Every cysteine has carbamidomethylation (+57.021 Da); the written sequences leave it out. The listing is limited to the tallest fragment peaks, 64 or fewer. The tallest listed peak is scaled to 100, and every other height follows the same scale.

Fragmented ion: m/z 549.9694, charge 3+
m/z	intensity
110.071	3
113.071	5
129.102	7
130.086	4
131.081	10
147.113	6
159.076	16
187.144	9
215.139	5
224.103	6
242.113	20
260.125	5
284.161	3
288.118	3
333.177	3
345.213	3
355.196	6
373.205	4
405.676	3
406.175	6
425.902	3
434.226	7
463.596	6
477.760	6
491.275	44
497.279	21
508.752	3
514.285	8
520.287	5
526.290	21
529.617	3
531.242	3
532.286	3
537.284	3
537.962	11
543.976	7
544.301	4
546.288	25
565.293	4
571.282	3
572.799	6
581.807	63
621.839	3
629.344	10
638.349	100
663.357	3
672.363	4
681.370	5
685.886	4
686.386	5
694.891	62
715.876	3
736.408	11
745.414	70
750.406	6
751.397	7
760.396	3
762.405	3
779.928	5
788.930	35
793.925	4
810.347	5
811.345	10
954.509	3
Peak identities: 147.113: y1 +K; 333.177: y3 +GE; 434.226: y4 +T; 571.282: y5 +H; 954.509: y8 +QRV; 477.760: y8++; 546.288: y9++ +H; 581.807: y10++ +A; 638.349: y11++ +L; 694.891: y12++ +L; 463.596: y12+++; 745.414: y13++ +T; 497.279: y13+++; 788.930: y14++ +S; 526.290: y14+++; 159.076: b2 +AS; 260.125: b3 +T; 373.205: b4 +L; 751.397: b14++; 129.102: y1-H2O; 130.086: y1-NH3; 537.284: y9-H2O++; 572.799: y10-H2O++; 629.344: y11-H2O++; 685.886: y12-H2O++; 736.408: y13-H2O++; 779.928: y14-H2O++; 242.113: b3-H2O; 355.196: b4-H2O; 131.081: a2; 345.213: a4; 187.144: TL-CO internal; 215.139: TL internal; 288.118: TGE internal; 110.071: imm(H); 686.386: y12-H2O++ M+1
Assignment: ASTLLAHQRVHTGEK (confidence 0.99)
Mods: none
Chemical formula: C70H118N24O22
Monoisotopic mass: 1646.8853 Da
Precursor mass error: +0.7 ppm
Intensity explained: 77%
Backbone bonds with an ion: 11 of 14
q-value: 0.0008
Residues the ladder does not order: Q8-V10, G13-E14

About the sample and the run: Sample conditions: run type: standard; material: synthetic tryptic peptide pool. Instrument and fragmentation method: Orbitrap Fusion ETD, HCD. No biological sample was used; the peptides were synthesised.